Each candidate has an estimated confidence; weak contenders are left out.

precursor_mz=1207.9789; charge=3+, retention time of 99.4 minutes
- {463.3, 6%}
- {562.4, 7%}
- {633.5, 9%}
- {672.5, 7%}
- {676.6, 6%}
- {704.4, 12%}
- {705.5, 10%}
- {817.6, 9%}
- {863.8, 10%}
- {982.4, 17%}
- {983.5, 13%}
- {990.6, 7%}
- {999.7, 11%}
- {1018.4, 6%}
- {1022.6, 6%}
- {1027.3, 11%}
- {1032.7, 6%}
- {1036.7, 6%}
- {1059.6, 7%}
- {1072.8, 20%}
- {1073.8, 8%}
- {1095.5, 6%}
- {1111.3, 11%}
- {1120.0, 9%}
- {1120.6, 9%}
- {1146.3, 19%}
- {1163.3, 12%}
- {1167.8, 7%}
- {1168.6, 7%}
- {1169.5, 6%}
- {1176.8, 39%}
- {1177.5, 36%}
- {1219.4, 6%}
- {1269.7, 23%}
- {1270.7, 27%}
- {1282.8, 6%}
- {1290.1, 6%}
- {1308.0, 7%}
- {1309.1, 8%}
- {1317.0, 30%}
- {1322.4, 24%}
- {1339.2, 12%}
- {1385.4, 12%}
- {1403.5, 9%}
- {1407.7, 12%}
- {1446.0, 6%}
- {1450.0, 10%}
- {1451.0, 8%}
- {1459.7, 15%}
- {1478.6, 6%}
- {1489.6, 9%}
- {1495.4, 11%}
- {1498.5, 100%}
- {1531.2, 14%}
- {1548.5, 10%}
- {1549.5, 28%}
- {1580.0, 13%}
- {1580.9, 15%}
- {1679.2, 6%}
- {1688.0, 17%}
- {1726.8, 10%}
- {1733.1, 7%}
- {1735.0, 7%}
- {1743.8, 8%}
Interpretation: [+229.1629]-EVESVTPEHC[+125.0477]IFASN[-17.0265]TSALPINQIAAVSK[+229.1629] 35%; alternatively something else 65%
Neutral mass: 3620.915 Da
Marked peaks:
463.3	y2
562.4	y3
633.5	y4
704.4	y5
817.6	y6
863.8	b12(2+)
982.4	b15-NH3(2+) or b15-H2O(2+)
1022.6	y18(2+)
1032.7	b16-H2O(2+)
1059.6	y8
1120.6	b18(2+)
1176.8	b19(2+)
1269.7	y10
1339.2	b22(2+)
1403.5	b23(2+)
1459.7	b24(2+)
1495.4	b25(2+)
1531.2	b26(2+)

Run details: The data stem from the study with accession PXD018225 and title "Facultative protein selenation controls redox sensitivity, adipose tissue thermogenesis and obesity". This sample is of Mus musculus origin. Digest: trypsin. Run on LTQ Orbitrap Velos, fragmented with CID. Fragment tolerance: 0.5 m/z.